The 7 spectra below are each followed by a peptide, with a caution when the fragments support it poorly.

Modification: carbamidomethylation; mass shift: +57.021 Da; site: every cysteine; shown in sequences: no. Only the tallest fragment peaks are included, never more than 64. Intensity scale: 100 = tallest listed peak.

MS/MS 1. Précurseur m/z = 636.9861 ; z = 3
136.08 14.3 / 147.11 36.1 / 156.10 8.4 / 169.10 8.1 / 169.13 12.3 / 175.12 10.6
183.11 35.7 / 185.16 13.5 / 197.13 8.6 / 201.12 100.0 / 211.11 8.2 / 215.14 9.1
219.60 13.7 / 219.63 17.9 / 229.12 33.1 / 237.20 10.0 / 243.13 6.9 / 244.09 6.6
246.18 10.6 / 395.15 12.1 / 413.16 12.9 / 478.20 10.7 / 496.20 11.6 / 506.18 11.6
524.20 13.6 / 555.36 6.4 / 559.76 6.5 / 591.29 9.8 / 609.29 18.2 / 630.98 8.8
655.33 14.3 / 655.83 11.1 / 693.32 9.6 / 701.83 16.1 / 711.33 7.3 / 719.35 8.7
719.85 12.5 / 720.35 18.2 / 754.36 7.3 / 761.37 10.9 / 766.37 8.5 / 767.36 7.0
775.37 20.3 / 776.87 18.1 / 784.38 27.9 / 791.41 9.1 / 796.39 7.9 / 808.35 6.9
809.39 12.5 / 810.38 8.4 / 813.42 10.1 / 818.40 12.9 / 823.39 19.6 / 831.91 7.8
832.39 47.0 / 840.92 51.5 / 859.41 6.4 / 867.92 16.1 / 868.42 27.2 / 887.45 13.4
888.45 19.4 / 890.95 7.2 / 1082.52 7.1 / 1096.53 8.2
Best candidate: EVLEEARPGDNIGFNVK, carrying a sodium ion in place of a proton (+21.982 Da) at an undetermined site (confidence 90%)
Interpreted peaks:
136.08 14.3 unassigned / 147.11 36.1 y1 / 156.10 8.4 unassigned / 169.10 8.1 unassigned / 169.13 12.3 unassigned / 175.12 10.6 unassigned
183.11 35.7 unassigned / 185.16 13.5 unassigned / 197.13 8.6 unassigned / 201.12 100.0 a2 / 211.11 8.2 b2-H2O / 215.14 9.1 internal LE-CO
219.60 13.7 unassigned / 219.63 17.9 unassigned / 229.12 33.1 b2 / 237.20 10.0 unassigned / 243.13 6.9 internal LE / 244.09 6.6 unassigned
246.18 10.6 y2 / 395.15 12.1 unassigned / 413.16 12.9 unassigned / 478.20 10.7 unassigned / 496.20 11.6 unassigned / 506.18 11.6 unassigned
524.20 13.6 unassigned / 555.36 6.4 unassigned / 559.76 6.5 b10 2+ / 591.29 9.8 unassigned / 609.29 18.2 unassigned / 630.98 8.8 parent-H2O 3+
655.33 14.3 y12 2+ / 655.83 11.1 unassigned / 693.32 9.6 b13-NH3 2+ / 701.83 16.1 b13 2+ / 711.33 7.3 unassigned / 719.35 8.7 unassigned
719.85 12.5 y13 2+ / 720.35 18.2 y13 2+ M+1 / 754.36 7.3 unassigned / 761.37 10.9 unassigned / 766.37 8.5 unassigned / 767.36 7.0 unassigned
775.37 20.3 b14 2+ / 776.87 18.1 unassigned / 784.38 27.9 y14 2+ / 791.41 9.1 unassigned / 796.39 7.9 unassigned / 808.35 6.9 unassigned
809.39 12.5 unassigned / 810.38 8.4 unassigned / 813.42 10.1 unassigned / 818.40 12.9 unassigned / 823.39 19.6 b15-H2O 2+ / 831.91 7.8 y15-H2O 2+
832.39 47.0 b15 2+ / 840.92 51.5 y15 2+ / 859.41 6.4 unassigned / 867.92 16.1 unassigned / 868.42 27.2 unassigned / 887.45 13.4 unassigned
888.45 19.4 unassigned / 890.95 7.2 unassigned / 1082.52 7.1 y10 / 1096.53 8.2 unassigned

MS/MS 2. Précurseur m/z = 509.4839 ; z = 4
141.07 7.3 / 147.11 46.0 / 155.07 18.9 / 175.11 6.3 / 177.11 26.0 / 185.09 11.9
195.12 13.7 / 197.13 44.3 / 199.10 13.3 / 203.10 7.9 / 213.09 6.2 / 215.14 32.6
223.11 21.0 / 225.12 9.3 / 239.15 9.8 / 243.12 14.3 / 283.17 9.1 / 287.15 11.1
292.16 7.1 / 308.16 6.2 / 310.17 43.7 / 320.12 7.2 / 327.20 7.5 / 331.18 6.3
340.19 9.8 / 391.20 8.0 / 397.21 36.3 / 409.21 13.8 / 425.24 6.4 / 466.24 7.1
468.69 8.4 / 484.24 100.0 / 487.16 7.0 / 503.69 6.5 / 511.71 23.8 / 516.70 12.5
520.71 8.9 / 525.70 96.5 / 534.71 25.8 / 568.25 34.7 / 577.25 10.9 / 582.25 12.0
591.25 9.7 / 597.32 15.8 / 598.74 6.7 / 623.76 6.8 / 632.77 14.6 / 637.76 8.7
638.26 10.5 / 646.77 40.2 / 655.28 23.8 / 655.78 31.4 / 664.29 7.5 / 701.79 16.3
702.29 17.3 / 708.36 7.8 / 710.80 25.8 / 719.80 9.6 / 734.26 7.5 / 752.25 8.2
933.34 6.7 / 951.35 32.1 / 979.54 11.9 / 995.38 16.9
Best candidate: ELTTEIDNNIEQISSYK plus a calcium ion in place of two protons (+37.947 Da), site not determined (confidence 40%) or something else (confidence 60%)
Interpreted peaks:
141.07 7.3 unassigned / 147.11 46.0 y1 / 155.07 18.9 unassigned / 175.11 6.3 unassigned / 177.11 26.0 unassigned / 185.09 11.9 unassigned
195.12 13.7 unassigned / 197.13 44.3 unassigned / 199.10 13.3 unassigned / 203.10 7.9 unassigned / 213.09 6.2 unassigned / 215.14 32.6 a2
223.11 21.0 unassigned / 225.12 9.3 b2-H2O / 239.15 9.8 unassigned / 243.12 14.3 unassigned / 283.17 9.1 unassigned / 287.15 11.1 unassigned
292.16 7.1 y2-H2O / 308.16 6.2 unassigned / 310.17 43.7 y2 / 320.12 7.2 unassigned / 327.20 7.5 unassigned / 331.18 6.3 unassigned
340.19 9.8 unassigned / 391.20 8.0 unassigned / 397.21 36.3 y3 / 409.21 13.8 unassigned / 425.24 6.4 unassigned / 466.24 7.1 unassigned
468.69 8.4 unassigned / 484.24 100.0 y4 / 487.16 7.0 unassigned / 503.69 6.5 unassigned / 511.71 23.8 unassigned / 516.70 12.5 unassigned
520.71 8.9 unassigned / 525.70 96.5 unassigned / 534.71 25.8 unassigned / 568.25 34.7 unassigned / 577.25 10.9 unassigned / 582.25 12.0 unassigned
591.25 9.7 unassigned / 597.32 15.8 y5 / 598.74 6.7 unassigned / 623.76 6.8 unassigned / 632.77 14.6 unassigned / 637.76 8.7 unassigned
638.26 10.5 unassigned / 646.77 40.2 unassigned / 655.28 23.8 unassigned / 655.78 31.4 unassigned / 664.29 7.5 unassigned / 701.79 16.3 unassigned
702.29 17.3 unassigned / 708.36 7.8 unassigned / 710.80 25.8 unassigned / 719.80 9.6 unassigned / 734.26 7.5 unassigned / 752.25 8.2 unassigned
933.34 6.7 unassigned / 951.35 32.1 unassigned / 979.54 11.9 unassigned / 995.38 16.9 unassigned

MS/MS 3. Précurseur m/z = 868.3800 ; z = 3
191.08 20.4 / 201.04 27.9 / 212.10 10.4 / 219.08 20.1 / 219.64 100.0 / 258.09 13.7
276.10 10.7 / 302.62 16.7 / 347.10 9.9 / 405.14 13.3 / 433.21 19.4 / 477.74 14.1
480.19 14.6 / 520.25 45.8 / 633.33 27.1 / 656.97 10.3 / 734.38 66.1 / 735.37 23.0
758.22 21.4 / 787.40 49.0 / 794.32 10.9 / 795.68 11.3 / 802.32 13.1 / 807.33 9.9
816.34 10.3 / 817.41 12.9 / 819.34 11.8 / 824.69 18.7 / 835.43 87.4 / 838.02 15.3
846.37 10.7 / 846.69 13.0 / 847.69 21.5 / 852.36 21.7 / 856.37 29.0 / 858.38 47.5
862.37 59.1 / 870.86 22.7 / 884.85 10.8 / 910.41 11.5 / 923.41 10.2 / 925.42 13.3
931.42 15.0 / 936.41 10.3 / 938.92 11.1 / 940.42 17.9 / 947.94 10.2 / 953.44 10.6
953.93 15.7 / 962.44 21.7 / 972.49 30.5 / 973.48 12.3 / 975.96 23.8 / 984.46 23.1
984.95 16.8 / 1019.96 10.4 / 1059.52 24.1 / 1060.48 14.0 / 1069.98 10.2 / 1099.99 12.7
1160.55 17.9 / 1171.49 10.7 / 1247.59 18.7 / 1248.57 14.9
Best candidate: no reliable match

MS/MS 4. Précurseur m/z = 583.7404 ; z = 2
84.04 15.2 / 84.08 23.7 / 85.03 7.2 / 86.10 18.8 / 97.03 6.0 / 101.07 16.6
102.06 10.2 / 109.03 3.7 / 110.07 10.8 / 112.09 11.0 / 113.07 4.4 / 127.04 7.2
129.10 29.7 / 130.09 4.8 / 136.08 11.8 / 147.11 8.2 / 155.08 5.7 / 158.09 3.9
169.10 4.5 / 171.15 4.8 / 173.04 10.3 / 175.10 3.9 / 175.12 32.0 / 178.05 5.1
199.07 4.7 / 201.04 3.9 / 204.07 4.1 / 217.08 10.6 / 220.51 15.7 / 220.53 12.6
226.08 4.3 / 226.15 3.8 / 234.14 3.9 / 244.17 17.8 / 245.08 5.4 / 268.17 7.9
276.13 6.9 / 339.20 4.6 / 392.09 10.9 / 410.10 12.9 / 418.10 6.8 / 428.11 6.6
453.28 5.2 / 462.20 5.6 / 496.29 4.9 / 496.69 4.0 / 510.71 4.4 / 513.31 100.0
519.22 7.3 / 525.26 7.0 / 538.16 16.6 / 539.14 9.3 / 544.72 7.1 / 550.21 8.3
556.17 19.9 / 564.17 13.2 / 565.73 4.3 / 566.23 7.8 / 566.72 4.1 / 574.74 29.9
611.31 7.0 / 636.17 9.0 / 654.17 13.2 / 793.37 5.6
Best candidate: ENAGEDPGLAR, carrying a calcium ion in place of two protons (+37.947 Da) at an undetermined site (confidence 90%)
Interpreted peaks:
84.04 15.2 imm. E-H2O / 84.08 23.7 unassigned / 85.03 7.2 unassigned / 86.10 18.8 imm. L/I / 97.03 6.0 unassigned / 101.07 16.6 unassigned
102.06 10.2 a1 / 109.03 3.7 unassigned / 110.07 10.8 unassigned / 112.09 11.0 imm. R-NH3 / 113.07 4.4 unassigned / 127.04 7.2 unassigned
129.10 29.7 unassigned / 130.09 4.8 unassigned / 136.08 11.8 unassigned / 147.11 8.2 unassigned / 155.08 5.7 unassigned / 158.09 3.9 y1-NH3
169.10 4.5 unassigned / 171.15 4.8 unassigned / 173.04 10.3 unassigned / 175.10 3.9 unassigned / 175.12 32.0 y1 / 178.05 5.1 unassigned
199.07 4.7 unassigned / 201.04 3.9 unassigned / 204.07 4.1 unassigned / 217.08 10.6 unassigned / 220.51 15.7 unassigned / 220.53 12.6 unassigned
226.08 4.3 b2-H2O / 226.15 3.8 unassigned / 234.14 3.9 unassigned / 244.17 17.8 unassigned / 245.08 5.4 unassigned / 268.17 7.9 internal PGL
276.13 6.9 unassigned / 339.20 4.6 internal PGLA / 392.09 10.9 unassigned / 410.10 12.9 internal NAGE[+37.9469] / 418.10 6.8 unassigned / 428.11 6.6 unassigned
453.28 5.2 unassigned / 462.20 5.6 y9 2+ / 496.29 4.9 y5-NH3 / 496.69 4.0 unassigned / 510.71 4.4 y10-NH3 2+ / 513.31 100.0 y5
519.22 7.3 y10 2+ / 525.26 7.0 unassigned / 538.16 16.6 unassigned / 539.14 9.3 b5 / 544.72 7.1 unassigned / 550.21 8.3 unassigned
556.17 19.9 unassigned / 564.17 13.2 unassigned / 565.73 4.3 unassigned / 566.23 7.8 unassigned / 566.72 4.1 unassigned / 574.74 29.9 parent-H2O 2+
611.31 7.0 y6-NH3 / 636.17 9.0 unassigned / 654.17 13.2 b6 / 793.37 5.6 unassigned

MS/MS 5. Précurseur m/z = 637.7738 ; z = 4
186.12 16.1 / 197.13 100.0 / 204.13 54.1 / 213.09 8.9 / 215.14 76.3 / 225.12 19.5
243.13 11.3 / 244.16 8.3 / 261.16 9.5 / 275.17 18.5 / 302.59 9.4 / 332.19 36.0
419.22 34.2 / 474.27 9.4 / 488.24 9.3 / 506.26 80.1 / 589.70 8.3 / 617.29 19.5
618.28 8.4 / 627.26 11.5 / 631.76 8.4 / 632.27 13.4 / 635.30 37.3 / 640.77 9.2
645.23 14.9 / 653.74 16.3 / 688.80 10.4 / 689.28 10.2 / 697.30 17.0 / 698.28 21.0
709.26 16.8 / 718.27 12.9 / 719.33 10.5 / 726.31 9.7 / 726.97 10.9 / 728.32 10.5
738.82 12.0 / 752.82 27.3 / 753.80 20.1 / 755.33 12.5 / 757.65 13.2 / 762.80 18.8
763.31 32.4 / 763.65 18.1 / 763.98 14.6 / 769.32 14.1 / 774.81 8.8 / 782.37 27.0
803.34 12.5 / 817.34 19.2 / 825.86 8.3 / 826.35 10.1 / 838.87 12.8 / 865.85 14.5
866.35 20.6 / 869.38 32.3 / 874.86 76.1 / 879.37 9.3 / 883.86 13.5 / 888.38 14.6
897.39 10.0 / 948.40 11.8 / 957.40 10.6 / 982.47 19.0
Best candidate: EIETYHNLLEGGQEDFESSGAGK plus a calcium ion in place of two protons (+37.947 Da), site not determined (confidence 90%)
Interpreted peaks:
186.12 16.1 y2-H2O / 197.13 100.0 unassigned / 204.13 54.1 y2 / 213.09 8.9 unassigned / 215.14 76.3 a2 / 225.12 19.5 b2-H2O
243.13 11.3 b2 / 244.16 8.3 unassigned / 261.16 9.5 unassigned / 275.17 18.5 y3 / 302.59 9.4 unassigned / 332.19 36.0 y4
419.22 34.2 y5 / 474.27 9.4 unassigned / 488.24 9.3 y6-H2O / 506.26 80.1 y6 / 589.70 8.3 unassigned / 617.29 19.5 y7-H2O
618.28 8.4 b5-H2O / 627.26 11.5 unassigned / 631.76 8.4 b10-H2O 2+ / 632.27 13.4 b10-NH3 2+ / 635.30 37.3 y7 / 640.77 9.2 unassigned
645.23 14.9 unassigned / 653.74 16.3 unassigned / 688.80 10.4 b12-H2O 2+ / 689.28 10.2 b12-NH3 2+ / 697.30 17.0 unassigned / 698.28 21.0 unassigned
709.26 16.8 y14-H2O 2+ / 718.27 12.9 y14 2+ / 719.33 10.5 unassigned / 726.31 9.7 y20 3+ / 726.97 10.9 unassigned / 728.32 10.5 unassigned
738.82 12.0 unassigned / 752.82 27.3 b13-H2O 2+ / 753.80 20.1 unassigned / 755.33 12.5 b6-H2O / 757.65 13.2 unassigned / 762.80 18.8 unassigned
763.31 32.4 unassigned / 763.65 18.1 unassigned / 763.98 14.6 unassigned / 769.32 14.1 y21 3+ / 774.81 8.8 y15 2+ / 782.37 27.0 y8
803.34 12.5 unassigned / 817.34 19.2 b14-H2O 2+ / 825.86 8.3 unassigned / 826.35 10.1 b14 2+ / 838.87 12.8 unassigned / 865.85 14.5 unassigned
866.35 20.6 unassigned / 869.38 32.3 b7-H2O / 874.86 76.1 b15-H2O 2+ / 879.37 9.3 unassigned / 883.86 13.5 b15 2+ / 888.38 14.6 y17 2+
897.39 10.0 y9 / 948.40 11.8 b16-H2O 2+ / 957.40 10.6 b16 2+ / 982.47 19.0 b8-H2O

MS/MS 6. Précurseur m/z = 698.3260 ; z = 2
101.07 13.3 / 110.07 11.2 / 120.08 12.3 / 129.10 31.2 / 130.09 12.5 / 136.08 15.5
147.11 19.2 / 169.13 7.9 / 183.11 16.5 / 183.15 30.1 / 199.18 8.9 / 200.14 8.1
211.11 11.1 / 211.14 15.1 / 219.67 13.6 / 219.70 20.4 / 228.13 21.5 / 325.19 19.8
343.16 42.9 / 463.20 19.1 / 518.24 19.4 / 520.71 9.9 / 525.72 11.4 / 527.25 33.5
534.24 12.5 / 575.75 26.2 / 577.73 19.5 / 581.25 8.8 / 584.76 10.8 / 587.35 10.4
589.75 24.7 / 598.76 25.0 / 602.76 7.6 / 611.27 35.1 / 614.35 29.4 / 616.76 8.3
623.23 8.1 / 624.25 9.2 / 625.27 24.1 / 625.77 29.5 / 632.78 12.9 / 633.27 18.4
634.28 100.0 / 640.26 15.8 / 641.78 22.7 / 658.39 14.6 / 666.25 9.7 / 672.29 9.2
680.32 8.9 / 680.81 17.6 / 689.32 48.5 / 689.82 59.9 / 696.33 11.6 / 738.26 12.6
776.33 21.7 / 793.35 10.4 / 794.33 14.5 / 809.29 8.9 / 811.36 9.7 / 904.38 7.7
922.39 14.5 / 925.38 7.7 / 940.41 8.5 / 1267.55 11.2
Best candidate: LNDLEDALQQAK with a calcium ion in place of two protons (+37.947 Da); the site is not settled (confidence 90%)
Interpreted peaks:
101.07 13.3 imm. Q / 110.07 11.2 unassigned / 120.08 12.3 unassigned / 129.10 31.2 y1-H2O / 130.09 12.5 y1-NH3 / 136.08 15.5 unassigned
147.11 19.2 y1 / 169.13 7.9 unassigned / 183.11 16.5 unassigned / 183.15 30.1 unassigned / 199.18 8.9 unassigned / 200.14 8.1 a2
211.11 11.1 b2-NH3 / 211.14 15.1 unassigned / 219.67 13.6 unassigned / 219.70 20.4 unassigned / 228.13 21.5 b2 / 325.19 19.8 unassigned
343.16 42.9 b3 / 463.20 19.1 unassigned / 518.24 19.4 y9-H2O 2+ / 520.71 9.9 unassigned / 525.72 11.4 unassigned / 527.25 33.5 y9 2+
534.24 12.5 unassigned / 575.75 26.2 y10-H2O 2+ / 577.73 19.5 unassigned / 581.25 8.8 unassigned / 584.76 10.8 y10 2+ / 587.35 10.4 y5
589.75 24.7 unassigned / 598.76 25.0 unassigned / 602.76 7.6 unassigned / 611.27 35.1 unassigned / 614.35 29.4 unassigned / 616.76 8.3 unassigned
623.23 8.1 unassigned / 624.25 9.2 unassigned / 625.27 24.1 unassigned / 625.77 29.5 unassigned / 632.78 12.9 y11-H2O 2+ / 633.27 18.4 y11-NH3 2+
634.28 100.0 unassigned / 640.26 15.8 unassigned / 641.78 22.7 y11 2+ / 658.39 14.6 y6 / 666.25 9.7 unassigned / 672.29 9.2 unassigned
680.32 8.9 unassigned / 680.81 17.6 unassigned / 689.32 48.5 parent-H2O 2+ / 689.82 59.9 parent-NH3 2+ / 696.33 11.6 unassigned / 738.26 12.6 b6
776.33 21.7 unassigned / 793.35 10.4 y7-H2O / 794.33 14.5 y7-NH3 / 809.29 8.9 b7 / 811.36 9.7 y7 / 904.38 7.7 b8-H2O
922.39 14.5 b8 / 925.38 7.7 unassigned / 940.41 8.5 y8 / 1267.55 11.2 unassigned

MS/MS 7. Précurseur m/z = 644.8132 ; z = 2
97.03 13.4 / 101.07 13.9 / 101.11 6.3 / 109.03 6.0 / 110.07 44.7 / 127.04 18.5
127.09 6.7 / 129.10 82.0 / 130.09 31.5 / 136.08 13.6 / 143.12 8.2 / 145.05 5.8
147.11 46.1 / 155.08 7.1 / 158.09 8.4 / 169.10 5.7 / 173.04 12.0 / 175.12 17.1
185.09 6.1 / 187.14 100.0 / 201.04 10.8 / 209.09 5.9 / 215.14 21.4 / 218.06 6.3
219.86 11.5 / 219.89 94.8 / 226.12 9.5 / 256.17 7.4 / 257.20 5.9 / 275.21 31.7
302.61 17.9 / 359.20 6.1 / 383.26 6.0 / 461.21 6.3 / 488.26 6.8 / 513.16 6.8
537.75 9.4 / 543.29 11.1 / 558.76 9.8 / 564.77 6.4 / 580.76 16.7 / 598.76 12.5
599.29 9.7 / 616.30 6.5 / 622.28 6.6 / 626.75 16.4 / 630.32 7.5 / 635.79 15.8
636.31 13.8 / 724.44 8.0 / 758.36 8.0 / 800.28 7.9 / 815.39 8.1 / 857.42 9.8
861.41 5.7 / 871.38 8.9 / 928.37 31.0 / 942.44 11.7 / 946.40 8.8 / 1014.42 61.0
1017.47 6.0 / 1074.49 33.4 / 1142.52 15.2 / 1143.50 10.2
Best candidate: TLGCVSASTDKK + a sodium ion in place of a proton (+21.982 Da) (site open) (confidence 90%)
Interpreted peaks:
97.03 13.4 unassigned / 101.07 13.9 unassigned / 101.11 6.3 imm. K / 109.03 6.0 unassigned / 110.07 44.7 unassigned / 127.04 18.5 unassigned
127.09 6.7 unassigned / 129.10 82.0 y1-H2O / 130.09 31.5 y1-NH3 / 136.08 13.6 unassigned / 143.12 8.2 unassigned / 145.05 5.8 unassigned
147.11 46.1 y1 / 155.08 7.1 unassigned / 158.09 8.4 unassigned / 169.10 5.7 unassigned / 173.04 12.0 unassigned / 175.12 17.1 unassigned
185.09 6.1 unassigned / 187.14 100.0 a2 / 201.04 10.8 unassigned / 209.09 5.9 unassigned / 215.14 21.4 b2 / 218.06 6.3 unassigned
219.86 11.5 unassigned / 219.89 94.8 unassigned / 226.12 9.5 unassigned / 256.17 7.4 unassigned / 257.20 5.9 y2-H2O / 275.21 31.7 y2
302.61 17.9 unassigned / 359.20 6.1 unassigned / 383.26 6.0 unassigned / 461.21 6.3 unassigned / 488.26 6.8 unassigned / 513.16 6.8 unassigned
537.75 9.4 y10 2+ / 543.29 11.1 unassigned / 558.76 9.8 unassigned / 564.77 6.4 unassigned / 580.76 16.7 unassigned / 598.76 12.5 unassigned
599.29 9.7 unassigned / 616.30 6.5 unassigned / 622.28 6.6 unassigned / 626.75 16.4 unassigned / 630.32 7.5 unassigned / 635.79 15.8 unassigned
636.31 13.8 parent-NH3 2+ / 724.44 8.0 unassigned / 758.36 8.0 y7 / 800.28 7.9 unassigned / 815.39 8.1 unassigned / 857.42 9.8 unassigned
861.41 5.7 unassigned / 871.38 8.9 unassigned / 928.37 31.0 unassigned / 942.44 11.7 unassigned / 946.40 8.8 unassigned / 1014.42 61.0 b10
1017.47 6.0 y9 / 1074.49 33.4 y10 / 1142.52 15.2 b11 / 1143.50 10.2 unassigned

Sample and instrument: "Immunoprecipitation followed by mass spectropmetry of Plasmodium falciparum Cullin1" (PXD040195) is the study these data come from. Sampled organism(s): Plasmodium falciparum 3D7. Recorded for this sample: material: parasite lysate (asexual erythrocytic stages); genotype: PfCullin-1 GFP knock-in; treatment: GFP-Trap immunoprecipitation; time: asynchronous culture; medium: RPMI 1640-albumax with human erythrocytes; extract: GFP-Trap eluate, in-gel tryptic digest. Protease for the digest: trypsin. Fragmentation by HCD; spectra measured on Q Exactive HF.